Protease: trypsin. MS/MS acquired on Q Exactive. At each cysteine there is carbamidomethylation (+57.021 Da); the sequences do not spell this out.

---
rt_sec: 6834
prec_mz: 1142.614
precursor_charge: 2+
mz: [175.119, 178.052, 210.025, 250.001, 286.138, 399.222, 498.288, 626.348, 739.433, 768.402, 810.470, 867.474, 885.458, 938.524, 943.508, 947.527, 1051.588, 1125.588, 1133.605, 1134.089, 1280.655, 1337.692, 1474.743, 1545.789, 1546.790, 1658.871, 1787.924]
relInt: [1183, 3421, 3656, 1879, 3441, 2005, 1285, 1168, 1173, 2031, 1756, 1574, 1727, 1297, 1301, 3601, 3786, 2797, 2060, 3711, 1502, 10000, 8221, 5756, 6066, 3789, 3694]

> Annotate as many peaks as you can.
y1 (175.119), b3 (286.138), b4 (399.222), b5 (498.288), b6 (626.348), b7 (739.433), y7 (768.402), b8 (810.470), y8 (867.474), y17-NH3++ (885.458), y9 (938.524), y18++ (943.508), b9 (947.527), y10 (1051.588), precursor-H2O++ (1133.605), precursor-NH3++ (1134.089), y12 (1280.655), y13 (1337.692), y14 (1474.743), y15 (1545.789), y15 isotope (1546.790), y16 (1658.871)

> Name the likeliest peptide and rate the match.
GVELVQLAHGNDLAVANIHASR
Reliability: secure
Alternative assignments: none close

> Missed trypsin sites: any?
The peptide contains none.

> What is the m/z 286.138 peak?
m/z 286.138 corresponds to b3, i.e. the first 3 residues (GVE), charge 1+.

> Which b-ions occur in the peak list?
b3, b4, b5, b6, b7, b8 and b9.